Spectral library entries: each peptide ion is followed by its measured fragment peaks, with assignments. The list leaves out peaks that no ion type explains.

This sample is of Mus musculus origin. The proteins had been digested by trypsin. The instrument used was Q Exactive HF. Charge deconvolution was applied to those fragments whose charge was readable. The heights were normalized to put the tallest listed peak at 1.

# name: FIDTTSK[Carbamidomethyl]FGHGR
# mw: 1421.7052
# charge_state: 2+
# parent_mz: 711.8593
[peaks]
110.072|0.09 imm H
120.081|0.53 imm F
175.120|0.28 y1
189.088|0.10 int TS
217.083|0.13 int DT
232.141|0.15 y2
233.166|0.84 a2
261.161|0.18 b2
369.201|0.08 y3
376.188|0.16 b3
426.222|0.22 y4
573.292|0.34 y5
758.407|0.12 y6
845.440|0.39 y7
946.489|0.30 y8
1047.537|0.43 y9
1162.564|1.00 y10
1275.648|0.16 y11
1422.716|0.56 prec
Certainty: very likely